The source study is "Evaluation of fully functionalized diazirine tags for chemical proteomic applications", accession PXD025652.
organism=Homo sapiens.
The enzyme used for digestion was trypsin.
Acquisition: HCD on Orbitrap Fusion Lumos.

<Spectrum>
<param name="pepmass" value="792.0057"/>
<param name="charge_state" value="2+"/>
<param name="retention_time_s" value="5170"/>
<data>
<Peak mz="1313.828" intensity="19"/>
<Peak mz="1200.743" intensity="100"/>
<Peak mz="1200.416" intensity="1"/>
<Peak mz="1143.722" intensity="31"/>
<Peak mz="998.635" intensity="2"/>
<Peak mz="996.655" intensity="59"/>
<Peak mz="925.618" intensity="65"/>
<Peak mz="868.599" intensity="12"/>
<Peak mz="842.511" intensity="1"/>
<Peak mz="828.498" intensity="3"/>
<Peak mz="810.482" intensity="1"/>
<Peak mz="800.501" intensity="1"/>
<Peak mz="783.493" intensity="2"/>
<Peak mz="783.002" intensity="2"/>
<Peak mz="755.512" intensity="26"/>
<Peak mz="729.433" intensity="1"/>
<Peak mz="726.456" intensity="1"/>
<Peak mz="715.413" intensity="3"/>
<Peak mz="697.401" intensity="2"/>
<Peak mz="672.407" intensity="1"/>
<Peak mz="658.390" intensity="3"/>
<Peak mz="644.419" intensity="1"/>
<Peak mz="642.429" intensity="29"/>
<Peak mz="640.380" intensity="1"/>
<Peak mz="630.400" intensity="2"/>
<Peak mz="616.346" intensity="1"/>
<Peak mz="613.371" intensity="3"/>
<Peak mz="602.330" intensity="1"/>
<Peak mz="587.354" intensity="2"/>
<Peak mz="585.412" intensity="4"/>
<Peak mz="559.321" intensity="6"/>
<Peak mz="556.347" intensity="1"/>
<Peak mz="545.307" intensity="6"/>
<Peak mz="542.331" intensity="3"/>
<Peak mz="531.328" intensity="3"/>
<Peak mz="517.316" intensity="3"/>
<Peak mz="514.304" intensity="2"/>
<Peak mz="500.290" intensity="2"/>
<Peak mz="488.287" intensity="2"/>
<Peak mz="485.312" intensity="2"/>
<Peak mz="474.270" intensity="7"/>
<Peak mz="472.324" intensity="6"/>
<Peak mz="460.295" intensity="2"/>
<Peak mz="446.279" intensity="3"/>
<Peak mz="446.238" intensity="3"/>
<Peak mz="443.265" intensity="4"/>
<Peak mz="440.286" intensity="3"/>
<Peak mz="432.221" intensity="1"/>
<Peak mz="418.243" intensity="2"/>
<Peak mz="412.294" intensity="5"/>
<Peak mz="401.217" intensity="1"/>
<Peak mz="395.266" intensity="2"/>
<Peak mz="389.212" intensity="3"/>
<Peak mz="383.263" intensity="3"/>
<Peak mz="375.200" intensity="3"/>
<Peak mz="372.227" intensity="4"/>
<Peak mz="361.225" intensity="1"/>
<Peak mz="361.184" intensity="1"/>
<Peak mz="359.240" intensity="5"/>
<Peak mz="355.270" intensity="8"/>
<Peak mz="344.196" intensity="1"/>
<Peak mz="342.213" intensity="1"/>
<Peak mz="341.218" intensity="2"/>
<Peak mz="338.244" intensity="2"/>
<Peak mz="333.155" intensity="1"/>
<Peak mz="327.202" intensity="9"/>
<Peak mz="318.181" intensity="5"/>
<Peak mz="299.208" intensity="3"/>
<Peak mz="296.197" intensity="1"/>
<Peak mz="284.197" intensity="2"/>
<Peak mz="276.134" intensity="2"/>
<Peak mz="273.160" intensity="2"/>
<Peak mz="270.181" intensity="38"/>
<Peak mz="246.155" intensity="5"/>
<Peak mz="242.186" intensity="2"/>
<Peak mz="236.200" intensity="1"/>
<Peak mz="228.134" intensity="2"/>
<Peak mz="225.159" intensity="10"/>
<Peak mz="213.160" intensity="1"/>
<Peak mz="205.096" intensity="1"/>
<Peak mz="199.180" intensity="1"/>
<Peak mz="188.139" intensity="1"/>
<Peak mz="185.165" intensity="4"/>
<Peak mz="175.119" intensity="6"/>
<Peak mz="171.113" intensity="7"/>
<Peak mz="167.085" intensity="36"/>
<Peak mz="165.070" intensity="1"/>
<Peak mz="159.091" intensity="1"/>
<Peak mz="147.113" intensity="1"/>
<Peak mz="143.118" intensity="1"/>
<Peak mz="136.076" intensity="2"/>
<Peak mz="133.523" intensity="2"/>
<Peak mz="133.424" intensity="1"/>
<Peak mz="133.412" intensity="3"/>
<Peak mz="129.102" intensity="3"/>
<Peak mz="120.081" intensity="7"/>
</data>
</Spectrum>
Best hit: LGVIGFAGLIGLLLAR
How sure: high, 99%
PTMs: none
Chemical formula: C76H131N19O17
Explained intensity: 76%
Backbone bonds with an ion: 14 of 15
Protein: MICOS complex subunit MIC26 (APOO, Q9BUR5)
Residues: 114-129
Residues whose order the peaks leave open: L1-G2
Matched peaks: y1 = 175.12; y2 = 246.16; y3 = 359.24; y4 = 472.32; y5 = 585.41; y6 = 642.43; y7 = 755.51; y8 = 868.60; y9 = 925.62; y10 = 996.66; y11 = 1143.72; y12 = 1200.74; y13 = 1313.83; b2 = 171.11; b3 = 270.18; b4 = 383.26; b5 = 440.29; b6 = 587.35; b7 = 658.39; b8 = 715.41; b9 = 828.50; y3-NH3 = 342.21; b7-H2O = 640.38; b8-H2O = 697.40; b9-H2O = 810.48; a2 = 143.12; a3 = 242.19; a4 = 355.27; a5 = 412.29; a7 = 630.40; a9 = 800.50; parent-H2O²⁺ = 783.00; parent-NH3²⁺ = 783.49; internal-VI-CO = 185.17; internal-GF = 205.10; internal-VI = 213.16; internal-GFA = 276.13; internal-GLI = 284.20; internal-IGF = 318.18; internal-GVIG = 327.20; internal-GFAG = 333.16; internal-GLIG = 341.22; immonium F = 120.08